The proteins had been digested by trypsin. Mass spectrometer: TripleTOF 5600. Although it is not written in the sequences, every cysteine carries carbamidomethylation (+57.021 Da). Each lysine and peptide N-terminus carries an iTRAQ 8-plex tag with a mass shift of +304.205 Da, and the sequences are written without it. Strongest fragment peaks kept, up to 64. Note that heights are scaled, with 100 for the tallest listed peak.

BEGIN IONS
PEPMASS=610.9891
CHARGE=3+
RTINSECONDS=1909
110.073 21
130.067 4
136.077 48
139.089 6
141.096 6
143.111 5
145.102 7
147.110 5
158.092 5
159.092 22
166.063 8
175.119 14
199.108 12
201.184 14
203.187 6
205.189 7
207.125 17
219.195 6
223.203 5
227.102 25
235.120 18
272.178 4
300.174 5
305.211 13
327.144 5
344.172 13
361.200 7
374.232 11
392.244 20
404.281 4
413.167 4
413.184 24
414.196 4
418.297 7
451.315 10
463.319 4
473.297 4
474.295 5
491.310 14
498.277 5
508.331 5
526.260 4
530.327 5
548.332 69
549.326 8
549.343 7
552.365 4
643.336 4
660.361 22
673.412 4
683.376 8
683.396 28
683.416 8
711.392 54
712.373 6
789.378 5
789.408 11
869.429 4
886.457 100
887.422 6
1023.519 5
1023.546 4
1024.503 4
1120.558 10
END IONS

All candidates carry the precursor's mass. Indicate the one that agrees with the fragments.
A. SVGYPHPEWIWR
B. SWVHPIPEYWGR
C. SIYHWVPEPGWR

A, sequence SVGYPHPEWIWR.

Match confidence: 99%
Marked peaks:
mz,ion
110.07,immonium H
136.08,immonium Y
158.09,y1-NH3
159.09,immonium W
175.12,y1
199.11,internal PE-CO
207.13,internal PH-CO
227.10,internal PE
235.12,internal PH
305.21,intact tag
344.17,y2-NH3
361.20,y2
392.24,b1
413.18,internal PEW
463.32,a2
473.30,b2-H2O
491.31,b2
530.33,b3-H2O
548.33,b3
643.34,y4-NH3
660.36,y4
711.39,b4
789.41,y5
869.43,y6-NH3
886.46,y6
1023.52,y7
1120.56,y8